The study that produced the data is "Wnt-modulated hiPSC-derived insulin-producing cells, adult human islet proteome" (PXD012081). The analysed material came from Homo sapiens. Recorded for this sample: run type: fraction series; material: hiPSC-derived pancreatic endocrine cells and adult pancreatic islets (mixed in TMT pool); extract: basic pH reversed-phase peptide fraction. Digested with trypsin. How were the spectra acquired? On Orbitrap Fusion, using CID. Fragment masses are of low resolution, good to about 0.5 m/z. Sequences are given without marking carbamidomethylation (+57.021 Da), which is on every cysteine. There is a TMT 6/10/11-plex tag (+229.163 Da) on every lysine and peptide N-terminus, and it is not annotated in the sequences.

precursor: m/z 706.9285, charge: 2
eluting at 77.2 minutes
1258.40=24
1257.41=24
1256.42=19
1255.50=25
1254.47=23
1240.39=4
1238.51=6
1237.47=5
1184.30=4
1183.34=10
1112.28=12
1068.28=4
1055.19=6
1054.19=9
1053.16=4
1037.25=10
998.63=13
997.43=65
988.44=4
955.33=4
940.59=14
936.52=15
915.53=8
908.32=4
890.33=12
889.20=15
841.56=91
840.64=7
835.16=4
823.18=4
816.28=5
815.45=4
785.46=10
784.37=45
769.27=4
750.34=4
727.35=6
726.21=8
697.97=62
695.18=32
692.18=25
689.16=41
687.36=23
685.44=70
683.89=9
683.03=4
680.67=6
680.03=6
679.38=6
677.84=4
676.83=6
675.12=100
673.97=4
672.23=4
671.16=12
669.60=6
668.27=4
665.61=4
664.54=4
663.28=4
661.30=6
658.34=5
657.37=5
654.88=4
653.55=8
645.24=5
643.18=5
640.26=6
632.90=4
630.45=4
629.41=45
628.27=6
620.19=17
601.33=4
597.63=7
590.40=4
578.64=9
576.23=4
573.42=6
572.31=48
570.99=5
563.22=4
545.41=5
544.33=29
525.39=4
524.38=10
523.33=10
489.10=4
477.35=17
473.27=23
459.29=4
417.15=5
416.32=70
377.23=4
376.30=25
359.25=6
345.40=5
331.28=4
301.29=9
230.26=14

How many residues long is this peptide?
Residues: 10.

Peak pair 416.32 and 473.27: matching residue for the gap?
Subtraction gives 56.95, which matches the residue mass of glycine (G) (57.02).

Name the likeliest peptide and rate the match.
ADGVGPPLTK [high, 99%]

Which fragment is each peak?
376.30 → y1 +K
477.35 → y2 +T
590.40 → y3 +L
687.36 → y4 +P
784.37 → y5 +P
841.56 → y6 +G
940.59 → y7 +V
301.29 → b1 +A
416.32 → b2 +D
473.27 → b3 +G
572.31 → b4 +V
629.41 → b5 +G
936.52 → b8 +PPL
359.25 → y1-NH3
459.29 → y2-H2O
544.33 → a4
601.33 → a5
697.97 → parent-H2O++
377.23 → y1 13C
417.15 → b2 13C
630.45 → b5 13C
785.46 → y5 13C

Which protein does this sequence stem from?
Glutathione S-transferase C-terminal domain-containing protein (GSTCD, Q8NEC7), residues 205 to 214.

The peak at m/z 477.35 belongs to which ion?
m/z 477.35 is assigned as y2, that is, the last 2 residues (TK), charge 1+.